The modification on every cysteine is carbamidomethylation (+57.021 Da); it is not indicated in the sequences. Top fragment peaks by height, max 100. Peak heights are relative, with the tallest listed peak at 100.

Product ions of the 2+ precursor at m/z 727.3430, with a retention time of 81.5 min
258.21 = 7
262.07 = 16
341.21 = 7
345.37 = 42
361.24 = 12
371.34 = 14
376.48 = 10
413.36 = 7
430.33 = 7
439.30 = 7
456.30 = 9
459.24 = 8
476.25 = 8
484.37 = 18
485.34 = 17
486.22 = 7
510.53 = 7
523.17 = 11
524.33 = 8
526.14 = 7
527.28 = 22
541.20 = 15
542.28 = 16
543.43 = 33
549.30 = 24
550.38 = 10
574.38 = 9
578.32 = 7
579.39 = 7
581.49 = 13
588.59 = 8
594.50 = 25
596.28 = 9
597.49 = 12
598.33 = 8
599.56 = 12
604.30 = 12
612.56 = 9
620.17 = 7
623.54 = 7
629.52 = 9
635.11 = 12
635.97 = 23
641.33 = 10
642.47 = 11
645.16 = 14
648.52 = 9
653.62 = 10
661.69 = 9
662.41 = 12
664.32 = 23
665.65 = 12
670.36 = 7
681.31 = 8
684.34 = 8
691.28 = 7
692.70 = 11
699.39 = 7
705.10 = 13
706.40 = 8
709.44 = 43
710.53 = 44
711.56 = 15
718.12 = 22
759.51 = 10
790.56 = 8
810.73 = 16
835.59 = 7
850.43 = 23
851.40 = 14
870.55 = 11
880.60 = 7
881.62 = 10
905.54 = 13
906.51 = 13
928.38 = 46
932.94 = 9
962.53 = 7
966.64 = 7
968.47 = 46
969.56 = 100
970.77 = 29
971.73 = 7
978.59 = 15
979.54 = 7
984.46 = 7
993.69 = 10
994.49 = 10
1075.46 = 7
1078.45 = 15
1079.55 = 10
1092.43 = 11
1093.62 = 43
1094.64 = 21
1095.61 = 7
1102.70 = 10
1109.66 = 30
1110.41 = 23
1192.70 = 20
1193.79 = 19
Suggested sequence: FNVDQWDGFPTK 99%
Elemental formula: C68H92N16O20; Calculated monoisotopic mass: 1452.6674 Da; Matched intensity: 26%; Cleavages seen: 8 of 11; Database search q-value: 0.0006; Source protein: Alkaline phosphatase (MXAN_1389, Q1DCH7); Residues: 582-593; Organism: Myxococcus xanthus; Measured neutral mass: 1452.671 Da; Cleavage: one end was not made by the enzyme
What each peak is:
ion	m/z
y3+	345.37
y5+	549.30
y6+	664.32
y7+	850.43
y8+	978.59
y9+	1093.62
y10+	1192.70
b2+	262.07
b3+	361.24
b4+	476.25
b5+	604.30
b6+	790.56
b7+	905.54
b8+	962.53
b9+	1109.66
y9-H2O+	1075.46
b4-NH3+	459.24
y5+ isotope	550.38
y7+ isotope	851.40
y8+ isotope	979.54
y9+ isotope	1094.64
y10+ isotope	1193.79

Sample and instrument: The sample was taken from Myxococcus xanthus DK 1622. Sample conditions: strain: DK1622; material: colony cells from interaction zone; medium: CTT agar (1.5%); pairing: wild type with wild type (non-boundary); genotype: wild type. Enzyme used for proteolysis: trypsin. Tandem mass spectra were obtained on LTQ Orbitrap Velos by means of CID fragmentation. MS2 resolution: low (0.5 m/z tolerance).